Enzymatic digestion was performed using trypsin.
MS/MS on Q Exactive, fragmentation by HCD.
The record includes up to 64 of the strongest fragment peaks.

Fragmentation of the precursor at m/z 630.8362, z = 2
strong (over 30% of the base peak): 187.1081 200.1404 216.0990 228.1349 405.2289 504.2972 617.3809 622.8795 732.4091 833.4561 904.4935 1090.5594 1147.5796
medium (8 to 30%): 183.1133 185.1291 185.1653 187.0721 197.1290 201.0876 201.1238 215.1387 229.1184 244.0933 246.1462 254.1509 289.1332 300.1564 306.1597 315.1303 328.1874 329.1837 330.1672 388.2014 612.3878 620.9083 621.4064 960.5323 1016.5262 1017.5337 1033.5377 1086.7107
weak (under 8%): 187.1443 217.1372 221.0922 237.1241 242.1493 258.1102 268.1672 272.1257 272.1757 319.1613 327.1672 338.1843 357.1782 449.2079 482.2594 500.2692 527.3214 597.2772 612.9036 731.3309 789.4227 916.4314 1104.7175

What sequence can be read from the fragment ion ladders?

Charge 2+ and m/z 630.8362 put the neutral mass of the precursor at 1259.658 Da.

y series read C-terminus first; origin at water plus a proton (19.018):
y2 306.1597: +287.1419 = a gap that fits M + R, or T + W (order open)
y3 405.2289: +99.0692 = V
y4 504.2972: +99.0683 = V
y5 617.3809: +113.0837 = L/I
y6 732.4091: +115.0282 = D
y7 833.4561: +101.0470 = T
y8 904.4935: +71.0374 = A
y9 1033.5377: +129.0442 = E
y10 1090.5594: +57.0217 = G
y11 1147.5796: +57.0202 = G
Final y -> MH+: 113.09 = L/I

Beginning at a proton (1.007), read the b ions from the N-terminus:
b 228.1349: +227.1276 = a gap that fits A + R, or L/I + N, or Q + V (order open)
b 357.1782: +129.0433 = E

These singly charged ions give only part of the sequence: LGGEATDLVV[287.1419]. Read L as L or I.

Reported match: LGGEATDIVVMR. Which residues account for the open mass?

- MR: calculated 287.142, observed 287.1419
Whole peptide: calculated 1259.654 Da, measured 1259.658.

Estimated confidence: 99%
Fragment ions: 187.0721 = int. GE, 200.1404 = a3+, 201.0876 = int. EA, 201.1238 = int. DI-CO, 228.1349 = b3+, 229.1184 = int. DI, 244.0933 = int. GGE, 258.1102 = int. GEA, 289.1332 = y2-NH3+, 306.1597 = y2+, 315.1303 = int. GGEA, 328.1874 = int. DIV, 329.1837 = a4+, 330.1672 = int. TDI, 357.1782 = b4+, 388.2014 = y3-NH3+, 405.2289 = y3+, 504.2972 = y4+, 617.3809 = y5+, 732.4091 = y6+, 833.4561 = y7+, 904.4935 = y8+, 1033.5377 = y9+, 1090.5594 = y10+, 1147.5796 = y11+